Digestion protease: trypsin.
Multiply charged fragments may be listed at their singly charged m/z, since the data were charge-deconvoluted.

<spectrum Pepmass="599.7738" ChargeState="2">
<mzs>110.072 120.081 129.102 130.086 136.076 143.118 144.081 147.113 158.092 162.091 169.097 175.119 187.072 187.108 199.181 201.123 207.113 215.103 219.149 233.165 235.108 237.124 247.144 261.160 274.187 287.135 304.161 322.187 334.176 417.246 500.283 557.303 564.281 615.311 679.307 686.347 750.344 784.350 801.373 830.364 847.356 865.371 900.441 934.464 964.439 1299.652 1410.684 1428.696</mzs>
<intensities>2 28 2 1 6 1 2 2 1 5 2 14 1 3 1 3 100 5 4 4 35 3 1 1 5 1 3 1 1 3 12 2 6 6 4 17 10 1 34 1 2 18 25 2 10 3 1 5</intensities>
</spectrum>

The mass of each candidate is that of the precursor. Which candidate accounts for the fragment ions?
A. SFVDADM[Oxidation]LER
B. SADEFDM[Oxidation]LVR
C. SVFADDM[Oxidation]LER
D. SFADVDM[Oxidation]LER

The answer is A.

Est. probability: 99%
Identified fragments:
imm. F 120.08
y_1-NH3 158.09
y_1 175.12
internal DA 187.07
internal VD-CO 187.11
a_2 207.11
internal VD 215.10
internal FV-CO 219.15
b_2 235.11
internal FV 247.14
y_2-NH3 287.14
y_2 304.16
b_3 334.18
y_3 417.25
y_4-CH4SO 500.28
y_4 564.28
y_5-CH4SO 615.31
y_5 679.31
y_6-CH4SO 686.35
y_6 750.34
y_7-CH4SO 801.37
y_7-H2O 847.36
y_7 865.37
y_8-CH4SO 900.44
y_8 964.44